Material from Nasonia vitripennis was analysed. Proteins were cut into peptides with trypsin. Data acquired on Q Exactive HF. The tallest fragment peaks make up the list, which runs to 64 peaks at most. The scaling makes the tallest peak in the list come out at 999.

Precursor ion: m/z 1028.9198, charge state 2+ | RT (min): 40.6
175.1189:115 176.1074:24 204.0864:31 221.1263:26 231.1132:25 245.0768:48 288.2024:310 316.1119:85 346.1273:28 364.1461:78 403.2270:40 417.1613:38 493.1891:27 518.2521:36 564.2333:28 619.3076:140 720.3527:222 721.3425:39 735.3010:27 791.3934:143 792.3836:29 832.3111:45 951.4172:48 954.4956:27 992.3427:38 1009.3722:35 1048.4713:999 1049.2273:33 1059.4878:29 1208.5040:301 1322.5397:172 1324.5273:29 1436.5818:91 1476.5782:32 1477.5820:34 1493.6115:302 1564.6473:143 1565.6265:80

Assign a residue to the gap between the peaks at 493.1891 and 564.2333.
The observed gap, 71.0442, agrees with the residue mass of alanine (A), 71.0371.

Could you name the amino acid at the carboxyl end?
Arginine, i.e. R.

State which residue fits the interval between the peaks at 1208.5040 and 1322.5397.
Spacing 114.0357 -> asparagine (N), residue mass 114.0429.

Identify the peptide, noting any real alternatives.
FTDEAGNNC(+57.02)PC(+57.02)ATTDDLR (99%)

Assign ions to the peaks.
1048.4713 (y9), 288.2024 (y2), 1493.6115 (y13), 1208.5040 (y10), 720.3527 (y6), 1322.5397 (y11), 1564.6473 (y14), 791.3934 (y7), 619.3076 (y5), 175.1189 (y1), 1436.5818 (y12), 316.1119 (int DEA), 364.1461 (b3), 245.0768 (int DE), 951.4172 (y8), 832.3111 (b8-NH3), 403.2270 (y3), 992.3427 (b9-NH3), 417.1613 (int TDEA), 518.2521 (y4), 1009.3722 (b9), 1477.5820 (y13-NH3 iso1), 1476.5782 (y13-NH3), 346.1273 (int TDE), 564.2333 (b5), 493.1891 (b4), 735.3010 (b7), 221.1263 (a2), 231.1132 (b2-H2O)

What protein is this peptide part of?
Kazal-like domain-containing protein (A0A7M7GE40), residues 24 to 41.